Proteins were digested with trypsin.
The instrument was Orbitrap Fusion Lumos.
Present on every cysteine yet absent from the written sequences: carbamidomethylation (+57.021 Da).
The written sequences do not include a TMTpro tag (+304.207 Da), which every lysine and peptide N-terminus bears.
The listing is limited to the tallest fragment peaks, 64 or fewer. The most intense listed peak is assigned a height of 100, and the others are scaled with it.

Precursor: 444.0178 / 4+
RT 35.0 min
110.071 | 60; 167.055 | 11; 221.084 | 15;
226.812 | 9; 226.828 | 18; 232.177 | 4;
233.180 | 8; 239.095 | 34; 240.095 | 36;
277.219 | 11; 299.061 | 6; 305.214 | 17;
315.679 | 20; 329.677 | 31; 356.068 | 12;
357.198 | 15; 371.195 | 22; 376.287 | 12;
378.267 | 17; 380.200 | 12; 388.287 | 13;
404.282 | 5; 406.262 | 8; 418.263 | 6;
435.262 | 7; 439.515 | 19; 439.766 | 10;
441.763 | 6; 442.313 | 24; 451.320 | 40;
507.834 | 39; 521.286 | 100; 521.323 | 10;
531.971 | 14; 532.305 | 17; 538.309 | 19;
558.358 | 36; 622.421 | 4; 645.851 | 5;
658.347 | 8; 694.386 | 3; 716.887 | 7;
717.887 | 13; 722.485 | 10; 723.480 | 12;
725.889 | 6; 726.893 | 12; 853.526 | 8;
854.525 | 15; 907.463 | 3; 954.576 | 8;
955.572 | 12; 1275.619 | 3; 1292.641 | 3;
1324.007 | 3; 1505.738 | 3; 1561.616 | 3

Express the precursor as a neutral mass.
Multiplying (m/z − 1.00728) by 4 gives a neutral mass of 1772.042 Da.

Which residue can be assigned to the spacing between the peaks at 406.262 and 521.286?
It works out to 115.024, which fits aspartate (D) (residue mass 115.027).

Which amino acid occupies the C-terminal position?
Lysine (K).

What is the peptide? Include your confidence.
TDHTMKK
Confidence: almost certain
Lower-ranked matches: none found

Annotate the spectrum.
Imm-H 110.071, cleaved tag 305.214, b3++ 329.677, b4-H2O++ 371.195, a1+ 378.267, b4++ 380.200, b1+ 406.262, y5+++ 418.263, precursor-H2O++++ 439.515, precursor-H2O++++ isotope 439.766, y2++ 442.313, y1+ 451.320, y3++ 507.834, b2+ 521.286, y4++ 558.358, b3+ 658.347